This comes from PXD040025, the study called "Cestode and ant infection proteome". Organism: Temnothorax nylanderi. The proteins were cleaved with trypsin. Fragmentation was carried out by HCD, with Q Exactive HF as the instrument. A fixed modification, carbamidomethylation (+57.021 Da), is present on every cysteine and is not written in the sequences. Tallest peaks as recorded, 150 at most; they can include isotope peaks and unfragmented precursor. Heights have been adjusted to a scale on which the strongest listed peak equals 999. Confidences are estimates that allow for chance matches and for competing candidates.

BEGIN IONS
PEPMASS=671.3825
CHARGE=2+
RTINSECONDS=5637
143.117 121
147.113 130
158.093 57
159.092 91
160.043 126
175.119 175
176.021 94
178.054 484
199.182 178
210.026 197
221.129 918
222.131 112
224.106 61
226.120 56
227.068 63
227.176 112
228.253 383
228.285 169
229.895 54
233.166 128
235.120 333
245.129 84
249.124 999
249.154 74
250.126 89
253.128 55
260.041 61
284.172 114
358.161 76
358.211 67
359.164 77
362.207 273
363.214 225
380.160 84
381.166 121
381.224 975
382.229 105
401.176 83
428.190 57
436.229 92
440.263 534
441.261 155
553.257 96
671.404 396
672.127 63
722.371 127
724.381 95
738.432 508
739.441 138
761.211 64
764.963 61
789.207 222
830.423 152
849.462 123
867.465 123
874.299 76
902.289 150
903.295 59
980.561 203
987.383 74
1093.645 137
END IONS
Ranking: {"TFIIEPFIPHK": 0.99}
Modifications: none
Chemical formula: C67H100N14O15
Calculated monoisotopic mass: 1340.7493 Da
Share of listed intensity explained: 53%
Cleavages seen: 7 of 10
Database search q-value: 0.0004
Residues whose order the peaks leave open: T1-F2, P6-I8
Marked peaks: y1+ (147.113); y2+ (284.172); y3+ (381.224); y6+ (738.432); y7+ (867.465); y8+ (980.561); y9+ (1093.645); b2+ (249.124); b3+ (362.207); y3-H2O+ (363.214); y7-H2O+ (849.462); a2+ (221.129); int. II-CO (199.182); int. II (227.176); int. PH (235.120); int. PF (245.129); int. PFI (358.211); a2+ M+1 (222.131); b2+ M+1 (250.126); y3+ M+1 (382.229); y6+ M+1 (739.441)